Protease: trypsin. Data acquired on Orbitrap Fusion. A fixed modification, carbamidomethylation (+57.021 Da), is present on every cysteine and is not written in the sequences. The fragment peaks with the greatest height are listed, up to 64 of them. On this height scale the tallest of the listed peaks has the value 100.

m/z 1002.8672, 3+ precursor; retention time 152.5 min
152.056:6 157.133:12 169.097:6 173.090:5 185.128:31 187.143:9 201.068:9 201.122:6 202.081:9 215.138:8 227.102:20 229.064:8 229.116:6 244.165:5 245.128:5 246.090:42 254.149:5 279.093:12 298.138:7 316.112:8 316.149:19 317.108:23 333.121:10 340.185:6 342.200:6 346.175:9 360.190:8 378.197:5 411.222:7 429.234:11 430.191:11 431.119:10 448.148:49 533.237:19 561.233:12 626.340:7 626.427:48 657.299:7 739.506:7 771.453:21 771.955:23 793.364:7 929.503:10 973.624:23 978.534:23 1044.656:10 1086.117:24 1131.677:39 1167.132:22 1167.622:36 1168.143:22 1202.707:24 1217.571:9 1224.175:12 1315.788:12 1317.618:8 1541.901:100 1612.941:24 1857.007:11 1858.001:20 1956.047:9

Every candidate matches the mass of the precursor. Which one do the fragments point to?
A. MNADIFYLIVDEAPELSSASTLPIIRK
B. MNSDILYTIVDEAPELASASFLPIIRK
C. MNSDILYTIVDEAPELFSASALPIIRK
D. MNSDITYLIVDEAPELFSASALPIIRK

B - MNSDILYTIVDEAPELASASFLPIIRK. Matches among the b and y ions: 3 for A, 18 for B, 15 for C and 14 for D.

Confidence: 99%
Marked peaks:
157.13: internal-LA-CO
169.10: internal-AP
185.13: internal-LA
187.14: internal-TI-CO
201.12: internal-DI-CO
202.08: internal-NS
215.14: internal-TI
227.10: internal-PE
229.06: b2-NH3+
229.12: internal-DI
246.09: b2+
298.14: internal-EAP
316.11: internal-DEA
316.15: internal-SDI
317.11: internal-NSD
333.12: b3+
340.19: internal-PEL
342.20: internal-DIL
360.19: internal-LYT-H2O
378.20: internal-LYT
411.22: internal-APEL
429.23: internal-SDIL
430.19: internal-NSDI
431.12: b4-NH3+
448.15: b4+
533.24: a5+
561.23: b5+
626.43: y5+
657.30: b6-NH3+
739.51: y6+
771.45: y14++
771.96: y14++ isotope
973.62: y8+
978.53: y18++
1044.66: y9+
1131.68: y10+
1167.13: y21++
1202.71: y11+
1315.79: y12+
1541.90: y14+
1612.94: y15+
1857.01: y17+
1858.00: y17+ isotope
1956.05: y18+